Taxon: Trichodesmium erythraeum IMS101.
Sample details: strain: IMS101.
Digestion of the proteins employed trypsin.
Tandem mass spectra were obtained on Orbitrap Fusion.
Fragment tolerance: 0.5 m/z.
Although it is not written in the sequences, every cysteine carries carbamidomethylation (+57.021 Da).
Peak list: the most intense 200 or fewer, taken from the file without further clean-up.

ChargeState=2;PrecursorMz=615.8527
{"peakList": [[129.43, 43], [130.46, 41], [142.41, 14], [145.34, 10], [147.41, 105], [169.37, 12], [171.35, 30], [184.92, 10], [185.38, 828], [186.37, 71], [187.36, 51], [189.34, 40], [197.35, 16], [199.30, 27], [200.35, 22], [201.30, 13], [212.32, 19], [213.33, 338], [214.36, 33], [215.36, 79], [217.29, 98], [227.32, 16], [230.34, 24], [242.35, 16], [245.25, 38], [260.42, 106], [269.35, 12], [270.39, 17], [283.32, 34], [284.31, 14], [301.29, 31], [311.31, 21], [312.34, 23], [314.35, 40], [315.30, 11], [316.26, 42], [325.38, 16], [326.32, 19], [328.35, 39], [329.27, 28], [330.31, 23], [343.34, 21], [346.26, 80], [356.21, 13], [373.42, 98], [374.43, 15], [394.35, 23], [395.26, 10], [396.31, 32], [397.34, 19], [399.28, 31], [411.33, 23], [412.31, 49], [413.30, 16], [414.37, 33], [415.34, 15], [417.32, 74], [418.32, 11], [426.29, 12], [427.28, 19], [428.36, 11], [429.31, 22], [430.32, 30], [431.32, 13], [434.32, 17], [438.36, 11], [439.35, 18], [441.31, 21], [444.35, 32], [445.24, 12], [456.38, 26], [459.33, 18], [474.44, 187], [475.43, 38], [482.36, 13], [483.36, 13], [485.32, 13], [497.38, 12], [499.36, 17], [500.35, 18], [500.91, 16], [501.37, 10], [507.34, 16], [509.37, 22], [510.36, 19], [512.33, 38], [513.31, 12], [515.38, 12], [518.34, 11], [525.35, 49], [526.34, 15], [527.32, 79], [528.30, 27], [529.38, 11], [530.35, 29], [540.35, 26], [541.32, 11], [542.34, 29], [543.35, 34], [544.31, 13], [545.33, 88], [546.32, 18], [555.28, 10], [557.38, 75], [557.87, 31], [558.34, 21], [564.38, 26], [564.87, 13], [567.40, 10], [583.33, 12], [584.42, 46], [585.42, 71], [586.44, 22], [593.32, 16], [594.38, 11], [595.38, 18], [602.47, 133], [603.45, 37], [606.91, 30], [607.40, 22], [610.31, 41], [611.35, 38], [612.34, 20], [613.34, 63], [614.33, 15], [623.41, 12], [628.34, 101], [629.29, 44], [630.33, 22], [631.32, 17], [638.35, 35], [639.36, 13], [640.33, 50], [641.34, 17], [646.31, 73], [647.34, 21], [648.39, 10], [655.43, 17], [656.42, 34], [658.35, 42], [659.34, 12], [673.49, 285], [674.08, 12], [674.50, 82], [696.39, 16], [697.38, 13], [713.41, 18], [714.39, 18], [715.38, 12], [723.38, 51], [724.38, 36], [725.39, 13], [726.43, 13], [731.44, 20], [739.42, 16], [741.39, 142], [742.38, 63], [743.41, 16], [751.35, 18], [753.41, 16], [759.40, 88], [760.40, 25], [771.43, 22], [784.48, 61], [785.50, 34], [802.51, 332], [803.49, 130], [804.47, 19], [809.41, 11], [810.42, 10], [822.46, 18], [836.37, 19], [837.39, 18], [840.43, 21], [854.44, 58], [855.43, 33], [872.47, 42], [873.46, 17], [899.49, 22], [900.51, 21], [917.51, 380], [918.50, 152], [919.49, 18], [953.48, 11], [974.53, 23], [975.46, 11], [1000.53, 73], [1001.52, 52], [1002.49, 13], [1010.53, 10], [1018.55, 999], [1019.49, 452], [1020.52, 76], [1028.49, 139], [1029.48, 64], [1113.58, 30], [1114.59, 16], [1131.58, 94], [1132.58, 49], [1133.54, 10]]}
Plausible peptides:
  VLTDEAQTLLK (0.99)
Modifications: none
Monoisotopic mass: 1229.6867 Da
From protein: ATP synthase subunit alpha (atpA, Q112Z6)
Measured neutral mass: 1229.691 Da
Stretches of unproven order: none
Assignments:
147.41  y1
185.38  a2
213.33  b2
260.42  y2
314.35  b3
373.42  y3
374.43  y3 isotope
411.33  b4-H2O
429.31  b4
456.38  y4-H2O
474.44  y4
475.43  y4 isotope
540.35  b5-H2O
541.32  b5-H2O isotope
584.42  y5-H2O
602.47  y5
603.45  y5 isotope
673.49  y6
784.48  y7-H2O
802.51  y7
803.49  y7 isotope
840.43  b8-H2O
917.51  y8
918.50  y8 isotope
1018.55  y9
1019.49  y9 isotope
1131.58  y10
1132.58  y10 isotope